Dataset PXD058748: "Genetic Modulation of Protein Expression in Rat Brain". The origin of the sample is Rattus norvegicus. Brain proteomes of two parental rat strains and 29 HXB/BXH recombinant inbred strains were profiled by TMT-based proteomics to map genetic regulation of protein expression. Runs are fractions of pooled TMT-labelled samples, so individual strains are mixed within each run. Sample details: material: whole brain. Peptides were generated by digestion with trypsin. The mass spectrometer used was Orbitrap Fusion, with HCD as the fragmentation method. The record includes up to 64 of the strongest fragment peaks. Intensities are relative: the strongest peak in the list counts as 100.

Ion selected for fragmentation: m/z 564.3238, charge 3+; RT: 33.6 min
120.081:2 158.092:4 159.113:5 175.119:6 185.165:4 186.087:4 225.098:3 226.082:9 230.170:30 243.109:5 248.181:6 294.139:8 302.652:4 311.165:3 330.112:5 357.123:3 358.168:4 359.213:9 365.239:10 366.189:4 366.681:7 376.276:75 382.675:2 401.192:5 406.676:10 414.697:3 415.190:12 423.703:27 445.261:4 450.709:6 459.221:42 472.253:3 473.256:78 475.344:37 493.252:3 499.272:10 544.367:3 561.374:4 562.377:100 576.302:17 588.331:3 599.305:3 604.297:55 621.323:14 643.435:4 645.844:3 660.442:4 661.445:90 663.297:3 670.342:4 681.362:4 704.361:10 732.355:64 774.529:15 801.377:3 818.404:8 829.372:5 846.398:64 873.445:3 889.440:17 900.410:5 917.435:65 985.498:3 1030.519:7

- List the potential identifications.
  (+229.16)-ENMQNAIVSVK(+229.16), very strong, 99%

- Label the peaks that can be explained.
  internal NA-CO 158.092 | internal NA 186.087 | whole tag 230.170 | internal QN 243.109 | b1 359.213 | y1 376.276 | a2 445.261 | b2 473.256 | y2 475.344 | y3-H2O 544.367 | y3 562.377 | a3 576.302 | b3 604.297 | y4-H2O 643.435 | y4 661.445 | a4 704.361 | b4 732.355 | y5 774.529 | a5 818.404 | b5-NH3 829.372 | b5 846.398 | a6 889.440 | b6-NH3 900.410 | b6 917.435 | b7 1030.519

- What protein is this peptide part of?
  Inactive phospholipase C-like protein 1 (Plcl1, Q62688), residues 903 to 913.

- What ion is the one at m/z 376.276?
  The peak at m/z 376.276 is the ion y1, which here means the last residue (K), charge 1+.

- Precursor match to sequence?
  The error is +0.4 ppm relative to the theoretical m/z of 564.3236.

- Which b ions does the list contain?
  b1, b2, b3, b4, b5, b6 and b7.